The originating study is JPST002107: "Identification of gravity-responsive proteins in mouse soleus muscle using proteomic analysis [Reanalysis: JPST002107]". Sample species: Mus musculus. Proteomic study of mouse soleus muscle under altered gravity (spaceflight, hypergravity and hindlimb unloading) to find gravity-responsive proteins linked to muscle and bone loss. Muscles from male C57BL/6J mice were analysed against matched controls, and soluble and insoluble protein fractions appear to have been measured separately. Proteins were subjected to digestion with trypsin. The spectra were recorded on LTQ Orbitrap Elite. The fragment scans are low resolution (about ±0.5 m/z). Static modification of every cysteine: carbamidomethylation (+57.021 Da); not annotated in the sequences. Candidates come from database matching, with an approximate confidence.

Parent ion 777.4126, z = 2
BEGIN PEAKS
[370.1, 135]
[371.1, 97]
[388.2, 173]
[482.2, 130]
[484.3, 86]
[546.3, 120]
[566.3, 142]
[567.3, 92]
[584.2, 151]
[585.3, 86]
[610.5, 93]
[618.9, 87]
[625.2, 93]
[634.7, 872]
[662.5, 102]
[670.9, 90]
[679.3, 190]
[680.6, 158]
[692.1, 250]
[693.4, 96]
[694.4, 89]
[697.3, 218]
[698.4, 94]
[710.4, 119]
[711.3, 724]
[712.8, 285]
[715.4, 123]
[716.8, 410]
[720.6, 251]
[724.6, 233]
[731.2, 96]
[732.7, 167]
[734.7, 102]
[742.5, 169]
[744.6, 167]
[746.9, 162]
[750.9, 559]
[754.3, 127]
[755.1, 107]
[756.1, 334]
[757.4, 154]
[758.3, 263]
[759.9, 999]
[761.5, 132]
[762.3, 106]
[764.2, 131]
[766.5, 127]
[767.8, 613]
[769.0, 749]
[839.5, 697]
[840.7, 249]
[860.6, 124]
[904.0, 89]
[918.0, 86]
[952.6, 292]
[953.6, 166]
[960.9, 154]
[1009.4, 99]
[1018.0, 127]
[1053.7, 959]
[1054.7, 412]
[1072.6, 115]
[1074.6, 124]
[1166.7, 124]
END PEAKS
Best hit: NGDTITIKTQSTFK (0.99)
Modified residues: none
Formula: C67H112N18O24
Order not fixed by the main ion series: S11-K14
Fragment annotation:
BEGIN PEAKS
[370.1, 135] "b4-H2O"
[371.1, 97] "unknown"
[388.2, 173] "b4"
[482.2, 130] "y4"
[484.3, 86] "b5-NH3"
[546.3, 120] "unknown"
[566.3, 142] "unknown"
[567.3, 92] "unknown"
[584.2, 151] "unknown"
[585.3, 86] "unknown"
[610.5, 93] "y5"
[618.9, 87] "unknown"
[625.2, 93] "unknown"
[634.7, 872] "y11 2+"
[662.5, 102] "unknown"
[670.9, 90] "unknown"
[679.3, 190] "unknown"
[680.6, 158] "unknown"
[692.1, 250] "y12 2+"
[693.4, 96] "y6-H2O"
[694.4, 89] "unknown"
[697.3, 218] "b7-H2O"
[698.4, 94] "b7-H2O M+1"
[710.4, 119] "unknown"
[711.3, 724] "y6"
[712.8, 285] "unknown"
[715.4, 123] "b7"
[716.8, 410] "unknown"
[720.6, 251] "y13 2+"
[724.6, 233] "unknown"
[731.2, 96] "unknown"
[732.7, 167] "unknown"
[734.7, 102] "unknown"
[742.5, 169] "unknown"
[744.6, 167] "unknown"
[746.9, 162] "unknown"
[750.9, 559] "unknown"
[754.3, 127] "unknown"
[755.1, 107] "unknown"
[756.1, 334] "unknown"
[757.4, 154] "unknown"
[758.3, 263] "unknown"
[759.9, 999] "unknown"
[761.5, 132] "unknown"
[762.3, 106] "unknown"
[764.2, 131] "unknown"
[766.5, 127] "unknown"
[767.8, 613] "unknown"
[769.0, 749] "unknown"
[839.5, 697] "y7"
[840.7, 249] "y7 M+1"
[860.6, 124] "unknown"
[904.0, 89] "unknown"
[918.0, 86] "unknown"
[952.6, 292] "y8"
[953.6, 166] "y8 M+1"
[960.9, 154] "unknown"
[1009.4, 99] "unknown"
[1018.0, 127] "unknown"
[1053.7, 959] "y9"
[1054.7, 412] "y9 M+1"
[1072.6, 115] "b10"
[1074.6, 124] "unknown"
[1166.7, 124] "y10"
END PEAKS